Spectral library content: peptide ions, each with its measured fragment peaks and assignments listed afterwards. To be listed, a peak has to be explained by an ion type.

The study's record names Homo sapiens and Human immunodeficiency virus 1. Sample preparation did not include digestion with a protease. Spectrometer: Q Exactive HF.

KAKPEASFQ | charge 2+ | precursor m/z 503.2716
70.065[38] (imm. P) / 84.045[10] (imm. E-H2O) / 84.081[80] (imm. K-NH3) / 120.081[13] (imm. F)
130.050[20] (y1-NH3+) / 147.076[53] (y1+) / 200.139[11] (b2+) / 294.145[14] (y2+)
328.234[7] (b3+) / 678.309[6] (y6+) / 712.398[7] (b7+) / 831.470[9] (a8+)
859.466[12] (b8+) / 1005.541[100] (parent+)
Estimated probability: 0.99

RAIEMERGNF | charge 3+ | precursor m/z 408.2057
86.097[61] (imm. L/I) / 120.081[100] (imm. F) / 166.086[38] (y1+) / 228.146[8] (b2+)
341.229[15] (b3+) / 470.272[17] (b4+) / 529.264[18] (b9++) / 605.266[7] (y5-NH3+)
622.294[6] (y5+) / 753.334[5] (y6+) / 1040.495[5] (b9-NH3+)
Estimated probability: 0.99